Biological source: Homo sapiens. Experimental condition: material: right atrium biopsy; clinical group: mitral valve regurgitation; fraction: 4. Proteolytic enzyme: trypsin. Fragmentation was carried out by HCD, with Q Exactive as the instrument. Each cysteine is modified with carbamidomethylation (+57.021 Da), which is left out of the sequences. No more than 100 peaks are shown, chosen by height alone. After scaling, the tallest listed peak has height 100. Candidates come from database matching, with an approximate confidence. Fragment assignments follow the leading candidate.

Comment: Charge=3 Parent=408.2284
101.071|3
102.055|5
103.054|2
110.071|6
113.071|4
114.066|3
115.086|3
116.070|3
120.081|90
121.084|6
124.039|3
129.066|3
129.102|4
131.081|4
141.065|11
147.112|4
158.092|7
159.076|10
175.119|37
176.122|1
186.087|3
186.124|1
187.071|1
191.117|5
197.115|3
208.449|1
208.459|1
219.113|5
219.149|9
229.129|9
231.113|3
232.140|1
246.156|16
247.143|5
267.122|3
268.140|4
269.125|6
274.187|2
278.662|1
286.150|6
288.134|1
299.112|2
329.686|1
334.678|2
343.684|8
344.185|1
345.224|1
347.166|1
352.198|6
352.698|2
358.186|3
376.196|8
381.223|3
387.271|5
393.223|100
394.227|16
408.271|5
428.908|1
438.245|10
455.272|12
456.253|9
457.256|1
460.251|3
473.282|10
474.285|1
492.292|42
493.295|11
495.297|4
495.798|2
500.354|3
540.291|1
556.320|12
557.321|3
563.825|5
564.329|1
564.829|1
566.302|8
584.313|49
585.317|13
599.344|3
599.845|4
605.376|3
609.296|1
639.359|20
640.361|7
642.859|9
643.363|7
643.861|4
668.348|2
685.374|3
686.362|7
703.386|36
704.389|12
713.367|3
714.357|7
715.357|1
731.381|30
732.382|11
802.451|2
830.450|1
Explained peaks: y1 (175.12) | y2 (246.16) | y3 (393.22) | y3^2 (197.12) | y4 (492.29) | y5 (639.36) | b2 (286.15) | b4 (456.25) | b5 (584.31) | b6 (731.38) | b7 (830.45) | y1-NH3 (158.09) | y2-NH3 (229.13) | y3-NH3 (376.20) | b2-H2O (268.14) | b2-NH3 (269.13) | b3-H2O (381.22) | b3-H2O^2 (191.12) | b4-H2O (438.25) | b5-H2O (566.30) | b6-H2O (713.37) | b6-NH3 (714.36) | a1 (102.06) | a5 (556.32) | a6 (703.39) | a7 (802.45) | internal-GQ (186.09) | internal-FA (219.11) | internal-FV-CO (219.15) | internal-FV (247.14) | internal-RIGQ (455.27) | Q immonium (101.07) | F immonium (120.08) | F immonium M+1 (121.08) | y1 M+1 (176.12) | y3 M+1 (394.23) | b4 M+1 (457.26) | y4 M+1 (493.30) | a5 M+1 (557.32) | b5 M+1 (585.32) | y5 M+1 (640.36) | a6 M+1 (704.39) | b6-NH3 M+1 (715.36) | b6 M+1 (732.38)
Proposed peptide: ERIGQFVFAR (prob. 0.99)
PTMs: none
Formula: C56H87N17O14
Theoretical neutral mass: 1221.6618 Da
Share of listed intensity explained: 77%
Cleavages seen: 7 of 9
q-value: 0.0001
Source protein: L-aminoadipate-semialdehyde dehydrogenase-phosphopantetheinyl transferase (AASDHPPT, Q9NRN7)
Residues: 46-55
Taxon: Homo sapiens
Residues the ladder does not order: E1-R2, I3-G4